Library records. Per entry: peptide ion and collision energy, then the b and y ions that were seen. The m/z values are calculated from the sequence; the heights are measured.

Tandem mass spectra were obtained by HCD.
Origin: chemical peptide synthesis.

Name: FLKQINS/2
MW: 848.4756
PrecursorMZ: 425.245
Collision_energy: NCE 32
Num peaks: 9
106.05 450 y1
220.09 330 y2
261.16 280 b2
389.25 170 b3
461.24 70 y4
517.31 999 b4
589.33 949 y5
630.40 210 b5
702.41 170 y6

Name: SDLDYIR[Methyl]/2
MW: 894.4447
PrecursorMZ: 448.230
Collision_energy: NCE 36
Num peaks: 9
189.13 659 y1
203.07 420 b2
302.22 190 y2
316.15 20 b3
431.18 10 b4
465.28 999 y3
580.31 999 y4
693.39 450 y5
808.42 80 y6

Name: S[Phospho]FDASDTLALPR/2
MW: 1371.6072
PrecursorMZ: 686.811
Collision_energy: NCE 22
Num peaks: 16
175.12 90 y1
272.17 999 y2
315.07 90 b2
385.26 500 y3
430.10 300 b3
456.29 370 y4
501.14 120 b4
569.38 170 y5
670.42 190 y6
785.45 390 y7
872.48 679 y8
917.33 50 b8
943.52 490 y9
988.37 60 b9
1058.55 270 y10
1101.45 70 b10

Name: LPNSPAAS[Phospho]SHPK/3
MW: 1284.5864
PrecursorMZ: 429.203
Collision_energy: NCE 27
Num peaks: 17
147.11 649 y1
211.14 180 b2
234.63 60 y4(2+)
244.17 999 y2
325.19 50 b3
381.22 130 y3
412.22 829 b4
437.69 420 y8(2+)
468.26 150 y4
481.21 100 y9(2+)
509.27 140 b5
580.31 480 b6
586.76 669 y11(2+)
635.25 220 y5
706.29 170 y6
874.38 240 y8
961.41 60 y9

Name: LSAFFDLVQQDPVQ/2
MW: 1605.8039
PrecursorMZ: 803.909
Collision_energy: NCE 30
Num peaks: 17
147.08 999 y1
201.12 30 b2
246.14 130 y2
272.16 70 b3
343.20 899 y3
419.23 110 b4
458.22 290 y4
566.30 90 b5
586.28 80 y5
681.32 270 b6
714.34 190 y6
794.41 190 b7
813.41 60 y7
893.48 130 b8
1021.54 50 b9
1149.59 40 b10
1264.62 130 b11

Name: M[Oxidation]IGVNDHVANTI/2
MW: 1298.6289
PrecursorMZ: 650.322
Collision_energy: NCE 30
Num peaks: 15
132.10 240 y1
261.13 829 b2
318.15 370 b3
392.18 120 b7(2+)
417.22 110 b4
477.23 150 b9(2+)
534.25 270 b10(2+)
584.77 260 b11(2+)
654.36 90 y6
882.41 250 b8
883.43 360 y8
953.45 460 b9
982.50 150 y9
1039.52 999 y10
1067.49 330 b10

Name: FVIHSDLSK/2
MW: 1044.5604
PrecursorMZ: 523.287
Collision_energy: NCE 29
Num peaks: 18
147.11 240 y1
234.14 230 y2
247.14 899 b2
343.68 609 y6(2+)
347.23 250 y3
360.23 40 b3
400.22 999 y7(2+)
449.75 260 y8(2+)
462.26 100 y4
497.29 110 b4
549.29 619 y5
584.32 30 b5
686.35 929 y6
699.35 180 b6
799.43 909 y7
812.43 80 b7
898.50 70 y8
899.46 60 b8

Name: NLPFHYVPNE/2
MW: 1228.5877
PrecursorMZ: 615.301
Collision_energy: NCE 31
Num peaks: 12
148.06 150 y1
228.13 210 b2
262.10 180 y2
325.19 40 b3
359.16 999 y3
458.22 40 y4
501.74 30 y8(2+)
609.31 110 b5
772.38 300 b6
871.45 450 b7
1002.47 230 y8
1082.54 30 b9

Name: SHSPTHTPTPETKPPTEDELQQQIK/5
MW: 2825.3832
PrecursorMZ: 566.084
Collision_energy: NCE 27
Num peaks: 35
147.11 90 y1
225.10 130 b2
258.66 10 y4(2+)
260.20 40 y2
312.13 50 b3
322.69 30 y5(2+)
324.15 10 b6(2+)
374.67 60 b7(2+)
379.23 20 y6(2+)
388.26 40 y3
467.90 20 b13(3+)
473.72 120 b9(2+)
516.31 180 y4
565.79 440 y9(2+)
566.28 999 b16(3+)
586.77 30 b11(2+)
609.30 70 b17(3+)
627.66 20 y16(3+)
637.29 30 b12(2+)
644.37 330 y5
647.64 160 b18(3+)
690.65 330 b19(3+)
701.34 20 b13(2+)
713.36 40 y12(2+)
727.37 10 y19(3+)
728.35 90 b20(3+)
748.34 60 b7
757.46 80 y6
771.03 20 b21(3+)
886.50 20 y7
940.98 10 y16(2+)
946.44 30 b9
970.95 20 b18(2+)
1035.47 40 b19(2+)
1092.02 10 b20(2+)

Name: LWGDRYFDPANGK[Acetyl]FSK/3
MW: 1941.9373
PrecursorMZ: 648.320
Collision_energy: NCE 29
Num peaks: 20
147.11 160 y1
234.14 220 y2
300.17 500 b2
381.21 260 y3
445.74 70 y8(2+)
527.24 150 b8(2+)
551.32 80 y4
575.77 20 b9(2+)
608.34 549 y5
611.29 90 b10(2+)
628.32 20 b5
658.32 60 y11(2+)
722.38 30 y6
791.38 60 b6
793.42 20 y7
822.39 60 y14(2+)
890.47 60 y8
915.43 30 y15(2+)
938.45 150 b7
1053.48 999 b8

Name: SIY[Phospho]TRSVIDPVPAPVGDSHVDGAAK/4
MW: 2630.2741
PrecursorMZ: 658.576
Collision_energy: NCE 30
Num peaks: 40
147.11 20 y1
201.12 60 b2
218.15 20 y2
346.21 30 y4
384.86 50 y12(3+)
392.70 40 y8(2+)
440.89 190 y14(3+)
444.15 20 b3
444.20 20 b7(2+)
461.24 30 y5
478.73 40 y10(2+)
500.75 20 b8(2+)
506.26 10 y16(3+)
528.26 30 y11(2+)
558.26 220 b9(2+)
560.30 20 y6
576.79 999 y12(2+)
606.79 150 b10(2+)
612.30 130 y13(2+)
656.32 60 b11(2+)
660.83 919 y14(2+)
696.37 20 y21(3+)
697.36 20 y7
710.36 30 y15(2+)
740.37 10 b13(2+)
758.89 50 y16(2+)
784.39 40 y8
811.06 10 y23(3+)
816.40 20 y17(2+)
887.40 50 b7
899.42 20 y9
956.44 110 y10
1000.49 80 b8
1055.51 40 y11
1115.51 250 b9
1152.56 110 y12
1212.57 10 b10
1223.60 10 y13
1311.63 80 b11
1320.65 40 y14

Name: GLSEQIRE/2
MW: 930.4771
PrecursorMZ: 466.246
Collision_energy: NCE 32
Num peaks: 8
148.06 10 y1
171.11 130 b2
258.14 30 b3
304.16 80 y2
417.25 120 y3
545.30 340 y4
674.35 210 y5
761.38 999 y6

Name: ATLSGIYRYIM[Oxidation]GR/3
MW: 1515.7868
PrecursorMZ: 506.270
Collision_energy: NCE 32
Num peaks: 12
173.09 160 b2
175.12 30 y1
232.14 20 y2
373.21 10 b4
379.18 10 y3
487.75 60 y7(2+)
544.29 30 y8(2+)
572.80 300 y9(2+)
616.32 999 y10(2+)
655.32 30 y5
672.86 689 y11(2+)
723.38 110 y12(2+)

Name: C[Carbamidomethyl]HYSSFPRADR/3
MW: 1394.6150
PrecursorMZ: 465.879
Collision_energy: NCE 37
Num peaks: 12
175.12 529 y1
290.15 30 y2
298.10 380 b2
307.67 90 y5(2+)
361.18 80 y3
381.21 50 y6(2+)
424.72 80 y7(2+)
461.16 60 b3
468.24 539 y8(2+)
549.77 999 y9(2+)
614.34 20 y5
618.30 30 y10(2+)